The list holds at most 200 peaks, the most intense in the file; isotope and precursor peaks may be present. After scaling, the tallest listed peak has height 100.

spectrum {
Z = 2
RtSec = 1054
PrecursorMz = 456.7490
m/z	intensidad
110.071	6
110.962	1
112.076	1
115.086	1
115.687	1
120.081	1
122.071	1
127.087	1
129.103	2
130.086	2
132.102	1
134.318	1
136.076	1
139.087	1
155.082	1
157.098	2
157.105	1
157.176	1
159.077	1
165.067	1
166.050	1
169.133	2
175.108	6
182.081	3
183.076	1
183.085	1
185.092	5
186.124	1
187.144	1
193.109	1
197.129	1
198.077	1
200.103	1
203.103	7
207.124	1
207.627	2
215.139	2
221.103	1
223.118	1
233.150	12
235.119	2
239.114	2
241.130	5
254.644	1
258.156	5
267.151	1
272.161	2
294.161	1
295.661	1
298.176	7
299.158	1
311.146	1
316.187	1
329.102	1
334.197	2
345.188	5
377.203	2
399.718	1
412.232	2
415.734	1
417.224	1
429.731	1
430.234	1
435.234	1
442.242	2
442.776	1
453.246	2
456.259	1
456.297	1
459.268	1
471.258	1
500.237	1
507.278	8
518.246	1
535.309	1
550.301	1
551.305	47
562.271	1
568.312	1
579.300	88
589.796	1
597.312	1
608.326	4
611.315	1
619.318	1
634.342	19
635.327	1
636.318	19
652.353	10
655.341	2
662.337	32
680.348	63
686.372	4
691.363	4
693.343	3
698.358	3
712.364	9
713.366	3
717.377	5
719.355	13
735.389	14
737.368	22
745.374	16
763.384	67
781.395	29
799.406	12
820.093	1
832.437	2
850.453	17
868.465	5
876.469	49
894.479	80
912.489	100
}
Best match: TRSPHTTL [very high, 99%]
Formula: C38H65N13O13
Calculated monoisotopic mass: 911.4825 Da
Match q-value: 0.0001
Protein's organism: Homo sapiens
Order not fixed by the main ion series: T1-R2
Fragment annotation:
110.071,H immonium
132.102,y1
215.139,y2-H2O
233.150,y2
241.130,b2-NH3
258.156,b2
316.187,y3-H2O
334.197,y3
345.188,b3
442.242,b4
453.246,y4-H2O
471.258,y4
550.301,y5-H2O
551.305,a5
562.271,b5-NH3
568.312,y5
579.300,b5
652.353,a6
655.341,y6
662.337,b6-H2O
680.348,b6
763.384,b7-H2O
781.395,b7
912.489,p

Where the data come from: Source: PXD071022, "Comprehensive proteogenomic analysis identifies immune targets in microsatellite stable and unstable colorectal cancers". The sample derives from Homo sapiens. Conditions of this sample: material: primary tumor tissue (colon); clinical group: colorectal adenocarcinoma; extract: HLA class I peptides (W6/32 immunoprecipitation). There was no protease digestion in this experiment. Analysis was carried out on Orbitrap Ascend.